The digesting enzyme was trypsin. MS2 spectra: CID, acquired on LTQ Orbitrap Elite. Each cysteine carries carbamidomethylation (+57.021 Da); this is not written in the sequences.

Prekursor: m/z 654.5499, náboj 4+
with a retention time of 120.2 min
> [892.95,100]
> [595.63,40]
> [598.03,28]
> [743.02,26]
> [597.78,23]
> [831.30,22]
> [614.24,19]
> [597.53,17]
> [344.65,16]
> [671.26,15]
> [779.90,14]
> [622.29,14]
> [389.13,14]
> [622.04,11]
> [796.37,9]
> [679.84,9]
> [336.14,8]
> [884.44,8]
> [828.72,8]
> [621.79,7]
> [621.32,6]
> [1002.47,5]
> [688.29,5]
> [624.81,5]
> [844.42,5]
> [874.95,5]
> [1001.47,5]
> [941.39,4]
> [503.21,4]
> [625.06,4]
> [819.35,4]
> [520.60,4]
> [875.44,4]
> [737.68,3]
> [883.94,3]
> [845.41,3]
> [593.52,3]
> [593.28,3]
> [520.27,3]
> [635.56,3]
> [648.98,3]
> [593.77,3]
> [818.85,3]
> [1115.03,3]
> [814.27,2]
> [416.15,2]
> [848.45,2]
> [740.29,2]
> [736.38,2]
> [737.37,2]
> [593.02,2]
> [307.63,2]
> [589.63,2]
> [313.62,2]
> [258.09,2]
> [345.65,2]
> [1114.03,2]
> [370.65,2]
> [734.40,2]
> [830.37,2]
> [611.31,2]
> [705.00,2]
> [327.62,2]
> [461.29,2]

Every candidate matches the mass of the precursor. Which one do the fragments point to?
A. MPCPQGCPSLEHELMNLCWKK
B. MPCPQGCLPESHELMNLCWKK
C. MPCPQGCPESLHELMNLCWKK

C, i.e. MPCPQGCPESLHELMNLCWKK. Count the b and y ions that match: 21 for A, 20 for B and 24 for C.

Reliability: 0.99
Peak assignments: int(PC) = 258.09, b3 = 389.13, y3 = 461.29, y12+++ = 520.27, y12+++ isotope = 520.60, y14+++ = 595.63, y19++++ = 597.53, y19++++ isotope = 597.78, y19++++ 2nd isotope = 598.03, y9++ = 611.31, b5 = 614.24, y4 = 621.32, y20++++ = 621.79, y20++++ isotope = 622.04, y20++++ 2nd isotope = 622.29, y15+++ = 648.98, b6 = 671.26, y10++ = 679.84, y5 = 734.40, y11++ = 736.38, y18+++ = 743.02, y12++ = 779.90, y19+++ = 796.37, b7-NH3 = 814.27, b14++ = 818.85, b14++ isotope = 819.35, y20+++ = 828.72, b7 = 831.30, y13++ = 844.42, y6 = 848.45, y14-H2O++ = 883.94, y14-NH3++ = 884.44, y14++ = 892.95, b16++ = 941.39, y16++ = 1001.47, y18++ = 1114.03